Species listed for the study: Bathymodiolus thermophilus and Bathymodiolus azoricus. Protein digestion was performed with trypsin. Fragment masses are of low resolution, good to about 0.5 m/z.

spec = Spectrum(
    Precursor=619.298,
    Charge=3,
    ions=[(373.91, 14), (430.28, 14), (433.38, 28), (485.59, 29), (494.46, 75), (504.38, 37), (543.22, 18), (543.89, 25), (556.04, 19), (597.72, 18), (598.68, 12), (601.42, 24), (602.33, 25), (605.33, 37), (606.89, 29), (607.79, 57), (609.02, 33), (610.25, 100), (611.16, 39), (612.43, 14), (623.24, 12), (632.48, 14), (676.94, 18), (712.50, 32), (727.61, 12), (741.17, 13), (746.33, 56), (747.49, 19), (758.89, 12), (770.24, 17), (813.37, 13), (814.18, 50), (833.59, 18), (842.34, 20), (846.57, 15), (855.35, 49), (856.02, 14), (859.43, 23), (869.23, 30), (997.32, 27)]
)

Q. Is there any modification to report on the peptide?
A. Nope.

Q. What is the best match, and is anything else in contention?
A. ATDDGYFVQINQAGTGAK (0.99)

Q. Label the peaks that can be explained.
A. 433.38 is y5+; 504.38 is y6+; 632.48 is y7+; 746.33 is y8+; 373.91 is y8++; 859.43 is y9+; 430.28 is y9++; 494.46 is y10++; 543.89 is y11++; 727.61 is y14++; 623.24 is b6+; 770.24 is b7+; 869.23 is b8+; 997.32 is b9+; 556.04 is b10++; 676.94 is b12++; 712.50 is b13++; 741.17 is b14++; 855.35 is b17++; 846.57 is b17-H2O++; 747.49 is y8+ 13C

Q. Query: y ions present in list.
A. y5, y6, y7, y8, y9, y10, y11 and y14.